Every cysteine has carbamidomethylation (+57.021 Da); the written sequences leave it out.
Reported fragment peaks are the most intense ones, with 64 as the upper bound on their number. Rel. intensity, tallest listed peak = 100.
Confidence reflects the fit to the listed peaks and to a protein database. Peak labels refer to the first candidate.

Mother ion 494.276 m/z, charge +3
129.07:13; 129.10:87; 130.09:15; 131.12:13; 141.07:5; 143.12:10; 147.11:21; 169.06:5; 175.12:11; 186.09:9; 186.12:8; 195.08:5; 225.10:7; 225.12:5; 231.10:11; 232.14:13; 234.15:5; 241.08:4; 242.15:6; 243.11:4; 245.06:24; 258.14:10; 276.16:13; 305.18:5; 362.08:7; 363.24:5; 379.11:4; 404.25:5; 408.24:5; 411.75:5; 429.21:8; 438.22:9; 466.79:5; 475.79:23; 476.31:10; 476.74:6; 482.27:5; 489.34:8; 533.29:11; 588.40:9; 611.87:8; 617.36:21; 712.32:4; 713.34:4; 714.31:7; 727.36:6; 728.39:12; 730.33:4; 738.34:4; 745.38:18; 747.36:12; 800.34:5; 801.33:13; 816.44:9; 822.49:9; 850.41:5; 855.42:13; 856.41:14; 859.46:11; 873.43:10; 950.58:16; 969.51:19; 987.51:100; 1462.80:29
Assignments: 129.10 is y_1-H2O | 130.09 is y_1-NH3 | 147.11 is y_1 | 231.10 is a_2 | 241.08 is b_2-H2O | 363.24 is y_6++ | 408.24 is y_12+++ | 466.79 is y_9-H2O++ | 475.79 is y_9++ | 489.34 is y_4 | 588.40 is y_5 | 611.87 is y_12++ | 738.34 is b_8-H2O | 950.58 is y_9
Candidates, best first:
1) EESGKPGAHVTVK[+14.0157]K [tentative, 40%]
2) none of these [tentative, 60%]

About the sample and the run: Derived from Homo sapiens. Sample details: material: laser-microdissected glomeruli (FFPE kidney biopsy). Enzyme: trypsin.